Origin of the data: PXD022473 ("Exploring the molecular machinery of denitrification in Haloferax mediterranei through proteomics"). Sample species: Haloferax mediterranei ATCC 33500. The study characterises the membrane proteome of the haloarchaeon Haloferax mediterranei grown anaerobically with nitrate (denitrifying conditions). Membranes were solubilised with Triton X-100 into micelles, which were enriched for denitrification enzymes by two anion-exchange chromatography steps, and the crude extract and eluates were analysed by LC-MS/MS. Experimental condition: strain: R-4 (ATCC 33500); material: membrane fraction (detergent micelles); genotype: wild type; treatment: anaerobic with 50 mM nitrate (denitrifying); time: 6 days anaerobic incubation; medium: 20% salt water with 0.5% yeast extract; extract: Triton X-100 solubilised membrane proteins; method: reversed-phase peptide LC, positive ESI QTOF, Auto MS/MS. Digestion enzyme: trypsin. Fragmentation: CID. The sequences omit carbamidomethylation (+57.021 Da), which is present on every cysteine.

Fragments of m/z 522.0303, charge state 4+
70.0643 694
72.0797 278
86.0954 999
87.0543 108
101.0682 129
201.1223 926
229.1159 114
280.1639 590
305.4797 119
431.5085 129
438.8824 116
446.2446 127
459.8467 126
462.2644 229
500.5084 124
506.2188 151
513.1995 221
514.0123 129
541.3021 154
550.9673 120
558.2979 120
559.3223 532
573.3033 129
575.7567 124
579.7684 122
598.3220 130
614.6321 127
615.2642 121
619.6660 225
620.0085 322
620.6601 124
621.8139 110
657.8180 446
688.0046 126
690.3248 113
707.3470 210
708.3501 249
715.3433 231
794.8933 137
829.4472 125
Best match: DLNSQGLRPPVDVLPSLSR and a sodium ion in place of a proton (+21.982 Da), position not fixed by the fragments
Probability correct: 0.40
Observed mass: 2084.092 Da
Marked peaks:
70.0643,Imm-P
72.0797,Imm-V
86.0954,Imm-L/I
87.0543,Imm-N
201.1223,a2
229.1159,b2
280.1639,y5^2
462.2644,y4
541.3021,y5-H2O
559.3223,y5
615.2642,b6
619.6660,y17^3
657.8180,b12^2
707.3470,b13^2